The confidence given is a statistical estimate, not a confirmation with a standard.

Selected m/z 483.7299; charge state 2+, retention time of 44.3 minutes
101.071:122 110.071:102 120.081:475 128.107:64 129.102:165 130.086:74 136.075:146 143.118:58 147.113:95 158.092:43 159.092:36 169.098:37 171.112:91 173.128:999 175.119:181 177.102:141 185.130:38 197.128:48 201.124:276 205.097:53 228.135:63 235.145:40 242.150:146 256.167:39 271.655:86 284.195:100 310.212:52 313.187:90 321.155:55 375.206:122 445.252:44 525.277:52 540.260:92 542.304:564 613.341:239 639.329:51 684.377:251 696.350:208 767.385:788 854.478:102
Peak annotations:
147.113 y1 +K
375.206 y3 +PM
205.097 b2 +FG
129.102 y1-H2O
130.086 y1-NH3
177.102 a2
120.081 imm(F)
Best match: FGNMAAPMK
Estimated probability: 0.90
Runners-up: none found
PTMs: none | Formula: C42H67N11O11S2 | Calculated monoisotopic mass: 965.4463 Da | Cleavages seen: 3 of 8 | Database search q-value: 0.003 | Protein: Flavoprotein WrbA (wrbA, Q1LPB0) | Location: 92-100 | Protein's organism: Cupriavidus metallidurans
Likely interfering peptide: LGLAAPAGAAR (2+), giving b2 171.112, y1 175.119, b3 284.195, y5 445.252, y6 542.304, y7 613.341, y8 684.377, y10 854.478

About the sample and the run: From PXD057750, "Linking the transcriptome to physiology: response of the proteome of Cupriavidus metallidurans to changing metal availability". The sample was prepared from Cupriavidus metallidurans CH34. Recorded for this sample: medium: Tris-buffered mineral salt medium with sodium gluconate. Digestion was done with trypsin. Setup: Orbitrap Exploris 480, HCD.